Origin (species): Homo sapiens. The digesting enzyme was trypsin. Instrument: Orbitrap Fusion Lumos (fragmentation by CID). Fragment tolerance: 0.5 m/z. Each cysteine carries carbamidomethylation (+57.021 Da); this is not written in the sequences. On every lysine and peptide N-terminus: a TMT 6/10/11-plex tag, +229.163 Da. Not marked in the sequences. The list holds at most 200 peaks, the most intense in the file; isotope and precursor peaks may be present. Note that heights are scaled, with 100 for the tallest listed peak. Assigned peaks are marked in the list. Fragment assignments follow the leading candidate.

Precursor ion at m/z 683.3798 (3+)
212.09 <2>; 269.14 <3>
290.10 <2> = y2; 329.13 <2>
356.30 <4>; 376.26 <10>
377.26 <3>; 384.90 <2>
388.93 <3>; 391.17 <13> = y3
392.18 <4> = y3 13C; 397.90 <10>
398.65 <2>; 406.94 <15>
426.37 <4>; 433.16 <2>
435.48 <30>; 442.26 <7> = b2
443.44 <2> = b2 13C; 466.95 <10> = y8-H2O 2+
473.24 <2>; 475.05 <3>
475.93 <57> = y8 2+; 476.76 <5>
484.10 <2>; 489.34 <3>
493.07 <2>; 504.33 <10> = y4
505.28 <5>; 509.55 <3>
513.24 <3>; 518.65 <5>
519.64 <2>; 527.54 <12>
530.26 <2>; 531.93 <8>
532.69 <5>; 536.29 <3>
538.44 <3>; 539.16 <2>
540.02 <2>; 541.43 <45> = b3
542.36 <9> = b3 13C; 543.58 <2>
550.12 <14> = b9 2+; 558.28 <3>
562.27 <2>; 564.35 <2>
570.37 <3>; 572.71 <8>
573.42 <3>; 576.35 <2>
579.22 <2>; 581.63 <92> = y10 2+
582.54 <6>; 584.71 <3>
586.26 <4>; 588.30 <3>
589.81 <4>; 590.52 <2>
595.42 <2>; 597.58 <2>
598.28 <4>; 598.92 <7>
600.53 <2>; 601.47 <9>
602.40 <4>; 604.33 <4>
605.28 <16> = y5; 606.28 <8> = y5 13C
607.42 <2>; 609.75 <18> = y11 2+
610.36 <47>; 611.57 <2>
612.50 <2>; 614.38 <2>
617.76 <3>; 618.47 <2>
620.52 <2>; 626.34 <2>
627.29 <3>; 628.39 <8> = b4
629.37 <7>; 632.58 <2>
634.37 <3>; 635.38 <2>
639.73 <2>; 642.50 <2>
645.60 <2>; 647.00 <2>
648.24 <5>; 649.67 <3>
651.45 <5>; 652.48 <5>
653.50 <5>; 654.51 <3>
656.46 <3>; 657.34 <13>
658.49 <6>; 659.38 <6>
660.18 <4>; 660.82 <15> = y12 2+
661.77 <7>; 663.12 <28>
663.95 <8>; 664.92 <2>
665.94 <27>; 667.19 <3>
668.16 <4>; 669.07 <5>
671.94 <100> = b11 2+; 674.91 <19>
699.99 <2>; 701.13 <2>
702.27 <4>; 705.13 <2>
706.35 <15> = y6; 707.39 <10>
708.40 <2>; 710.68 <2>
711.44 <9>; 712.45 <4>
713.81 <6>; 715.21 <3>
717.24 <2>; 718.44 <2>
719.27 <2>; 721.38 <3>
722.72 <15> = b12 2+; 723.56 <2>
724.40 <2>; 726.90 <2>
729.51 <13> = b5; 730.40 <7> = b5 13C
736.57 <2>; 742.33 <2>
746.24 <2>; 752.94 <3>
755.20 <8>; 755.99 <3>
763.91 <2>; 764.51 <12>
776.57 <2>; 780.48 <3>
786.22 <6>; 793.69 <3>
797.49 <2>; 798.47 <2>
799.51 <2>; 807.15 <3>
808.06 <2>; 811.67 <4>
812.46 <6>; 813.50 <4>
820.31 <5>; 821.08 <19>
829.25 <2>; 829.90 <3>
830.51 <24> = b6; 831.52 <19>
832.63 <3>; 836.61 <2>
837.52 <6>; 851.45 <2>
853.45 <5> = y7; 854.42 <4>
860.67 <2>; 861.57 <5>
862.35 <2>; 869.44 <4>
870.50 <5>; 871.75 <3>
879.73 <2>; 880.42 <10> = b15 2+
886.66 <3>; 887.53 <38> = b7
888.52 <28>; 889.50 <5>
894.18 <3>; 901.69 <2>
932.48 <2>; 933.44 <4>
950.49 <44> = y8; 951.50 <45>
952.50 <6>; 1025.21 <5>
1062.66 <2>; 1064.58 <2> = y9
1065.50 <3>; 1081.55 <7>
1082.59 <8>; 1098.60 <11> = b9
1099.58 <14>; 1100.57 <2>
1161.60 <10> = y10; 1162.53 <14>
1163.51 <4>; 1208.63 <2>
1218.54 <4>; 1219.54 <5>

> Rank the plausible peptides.
VIVSTTGPNPFTTLTDR
P(correct): 99%